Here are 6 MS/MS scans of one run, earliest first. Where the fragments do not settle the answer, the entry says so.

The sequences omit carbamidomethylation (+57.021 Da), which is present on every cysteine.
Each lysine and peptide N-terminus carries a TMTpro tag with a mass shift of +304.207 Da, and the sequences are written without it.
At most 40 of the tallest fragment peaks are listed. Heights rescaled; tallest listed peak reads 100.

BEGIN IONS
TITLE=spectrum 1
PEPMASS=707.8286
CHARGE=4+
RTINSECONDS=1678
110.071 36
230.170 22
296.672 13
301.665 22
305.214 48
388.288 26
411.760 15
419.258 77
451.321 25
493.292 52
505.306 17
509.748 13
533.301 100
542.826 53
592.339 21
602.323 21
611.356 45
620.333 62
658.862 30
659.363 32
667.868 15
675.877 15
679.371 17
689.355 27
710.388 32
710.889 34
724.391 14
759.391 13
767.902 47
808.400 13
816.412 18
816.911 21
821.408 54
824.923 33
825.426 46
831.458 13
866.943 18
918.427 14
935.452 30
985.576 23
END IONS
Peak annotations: y_1 at 451.32; y_4++ at 411.76; y_5 at 985.58; y_5++ at 493.29; y_6++ at 542.83; y_7++ at 611.36; y_8++ at 675.88; b_1 at 419.26; b_2 at 533.30; b_3 at 620.33; b_5 at 821.41; b_6 at 935.45; y_9-H3PO4++ at 710.39; y_10-H3PO4++ at 767.90; y_11-H3PO4++ at 824.92; b_3-H2O at 602.32; b_4-H2O at 689.36; b_6-NH3 at 918.43; a_2 at 505.31; a_3 at 592.34; imm H at 110.07; cleaved tag at 305.21; y_9-H3PO4++ isotope at 710.89; y_11-H3PO4++ isotope at 825.43
Best candidate: NNSSNNM[+15.9949]NDS[+79.9663]EHVYTNRK
Match confidence: secure
Next best: n/a
PTMs: oxidation on M7 and phosphorylation on S10 | Theoretical neutral mass: 2827.2842 Da | Protein match: Uncharacterized protein (PF3D7_1435600, Q8ILA8)

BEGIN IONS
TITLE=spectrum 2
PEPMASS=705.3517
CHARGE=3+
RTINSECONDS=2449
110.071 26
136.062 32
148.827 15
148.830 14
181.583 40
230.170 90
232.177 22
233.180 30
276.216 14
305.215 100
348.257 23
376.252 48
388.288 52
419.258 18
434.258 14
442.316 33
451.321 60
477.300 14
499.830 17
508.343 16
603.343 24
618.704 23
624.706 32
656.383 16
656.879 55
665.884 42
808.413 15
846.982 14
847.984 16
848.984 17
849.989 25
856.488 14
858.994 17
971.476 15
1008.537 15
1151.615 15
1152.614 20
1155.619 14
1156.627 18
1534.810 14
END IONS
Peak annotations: y_1 at 451.32; y_2++ at 442.32; y_3++ at 499.83; b_1 at 376.25; b_2 at 477.30; b_4-H3PO4 at 603.34; a_1 at 348.26; cleaved tag at 305.22
Best candidate: ATGS[+79.9663]SM[+15.9949]T[+79.9663]DKK
Match confidence: uncertain
Next best: ATGS[+79.9663]S[+79.9663]M[+15.9949]TDKK - uncertain; ATGSS[+79.9663]M[+15.9949]T[+79.9663]DKK - outside chance
Positional isomers that this scan does not fully resolve.
Protein match: Major facilitator superfamily-related transporter, putative (PF3D7_0914700, Q8I305)

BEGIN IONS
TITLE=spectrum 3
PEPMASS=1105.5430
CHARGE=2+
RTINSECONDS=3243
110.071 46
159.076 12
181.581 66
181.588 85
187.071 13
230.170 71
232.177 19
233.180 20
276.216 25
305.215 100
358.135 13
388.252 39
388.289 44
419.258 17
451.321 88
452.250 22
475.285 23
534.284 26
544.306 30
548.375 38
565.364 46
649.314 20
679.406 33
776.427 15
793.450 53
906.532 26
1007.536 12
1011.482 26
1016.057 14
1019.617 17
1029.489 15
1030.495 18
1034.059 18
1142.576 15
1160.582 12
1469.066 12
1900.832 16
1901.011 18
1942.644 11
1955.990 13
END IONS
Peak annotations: y_1 at 451.32; y_2 at 565.36; y_3 at 679.41; y_4 at 793.45; y_5 at 906.53; y_6 at 1019.62; b_1 at 452.25; y_4-NH3 at 776.43; b_2-CH4SO at 475.29; internal NNE at 358.14; cleaved tag at 305.22
Best candidate: M[+15.9949]SS[+79.9663]QNNEIINNNK
Match confidence: uncertain
Next best: M[+15.9949]S[+79.9663]SQNNEIINNNK - uncertain
Positional isomers that this scan does not fully resolve.
Protein match: Ubiquitin-like protein, putative (PF3D7_0922100, Q8I2T2)

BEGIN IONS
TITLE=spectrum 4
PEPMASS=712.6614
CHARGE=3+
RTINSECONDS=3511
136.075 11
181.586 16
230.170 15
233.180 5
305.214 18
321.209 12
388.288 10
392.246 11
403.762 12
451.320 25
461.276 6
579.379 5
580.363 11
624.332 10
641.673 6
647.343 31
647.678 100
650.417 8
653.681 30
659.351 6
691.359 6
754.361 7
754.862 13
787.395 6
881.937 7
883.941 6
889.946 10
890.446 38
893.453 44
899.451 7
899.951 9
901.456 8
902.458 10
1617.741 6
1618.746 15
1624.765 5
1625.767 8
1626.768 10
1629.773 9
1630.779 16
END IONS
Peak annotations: y_1 at 451.32; y_2 at 579.38; y_3 at 650.42; y_4++ at 403.76; y_5++ at 461.28; b_1 at 392.25; b_3-H3PO4 at 624.33; b_4-H3PO4 at 787.40; imm Y at 136.08; cleaved tag at 305.21
Best candidate: SYS[+79.9663]YYS[+79.9663]DRAQK
Match confidence: favoured
Next best: SYS[+79.9663]YY[+79.9663]SDRAQK - outside chance
Positional isomers that this scan does not fully resolve.
Protein match: Basal complex protein BCP1 (PF3D7_1436200, Q8ILA2)

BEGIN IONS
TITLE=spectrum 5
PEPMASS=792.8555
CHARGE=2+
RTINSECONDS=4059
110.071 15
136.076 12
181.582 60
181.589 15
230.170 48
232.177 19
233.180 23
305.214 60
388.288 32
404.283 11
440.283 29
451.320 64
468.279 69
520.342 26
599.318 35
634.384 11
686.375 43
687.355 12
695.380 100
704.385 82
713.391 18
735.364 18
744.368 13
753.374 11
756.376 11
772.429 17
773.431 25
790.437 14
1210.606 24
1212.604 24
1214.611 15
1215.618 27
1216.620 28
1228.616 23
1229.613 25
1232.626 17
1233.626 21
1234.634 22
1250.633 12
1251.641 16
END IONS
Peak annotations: y_1 at 451.32; b_1 at 468.28; b_2 at 599.32; y_2-H3PO4 at 520.34; y_3-H3PO4 at 634.38; a_1 at 440.28; imm Y at 136.08; cleaved tag at 305.21
Best candidate: YMSS[+79.9663]NS[+79.9663]K
Match confidence: favoured
Next best: YMS[+79.9663]SNS[+79.9663]K - outside chance
Positional isomers that this scan does not fully resolve.
Protein match: Erythrocyte membrane-associated antigen (PF3D7_0703500, Q8IC35)

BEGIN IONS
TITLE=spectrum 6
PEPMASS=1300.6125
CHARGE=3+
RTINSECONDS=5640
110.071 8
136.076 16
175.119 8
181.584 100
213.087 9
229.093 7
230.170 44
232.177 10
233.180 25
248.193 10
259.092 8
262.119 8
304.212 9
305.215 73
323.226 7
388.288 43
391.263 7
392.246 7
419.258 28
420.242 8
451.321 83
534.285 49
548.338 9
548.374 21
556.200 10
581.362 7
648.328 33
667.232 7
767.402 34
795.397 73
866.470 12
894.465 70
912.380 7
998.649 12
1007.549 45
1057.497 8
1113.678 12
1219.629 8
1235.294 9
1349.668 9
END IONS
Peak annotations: y_1 at 451.32; y_3 at 998.65; y_4 at 1113.68; b_1 at 419.26; b_2 at 534.29; b_3 at 648.33; b_4 at 795.40; b_5 at 894.47; b_6 at 1007.55; b_8 at 1219.63; y_2-H2O at 548.34; a_1 at 391.26; a_4 at 767.40; a_5 at 866.47; internal PD at 213.09; internal NN at 229.09; internal NF at 262.12; internal PDNND at 556.20; imm Y at 136.08; cleaved tag at 305.22
Best candidate: NDNFVLPDNNDEVRS[+79.9663]DYS[+79.9663]IDDKDK
Match confidence: uncertain
Next best: NDNFVLPDNNDEVRS[+79.9663]DY[+79.9663]SIDDKDK - outside chance; NDNFVLPDNNDEVRSDY[+79.9663]S[+79.9663]IDDKDK - outside chance
Positional isomers that this scan does not fully resolve.
Protein match: DEAD box helicase, putative (PF3D7_1324500, Q8IE72)

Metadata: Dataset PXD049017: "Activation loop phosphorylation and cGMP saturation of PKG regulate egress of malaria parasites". Sample species: Plasmodium falciparum 3D7. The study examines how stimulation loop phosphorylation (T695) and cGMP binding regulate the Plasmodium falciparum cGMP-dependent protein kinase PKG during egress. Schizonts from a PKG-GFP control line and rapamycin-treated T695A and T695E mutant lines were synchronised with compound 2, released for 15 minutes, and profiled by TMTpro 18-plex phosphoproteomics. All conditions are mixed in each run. The protease here was trypsin. Spectra were acquired by HCD fragmentation; the instrument was Orbitrap Eclipse.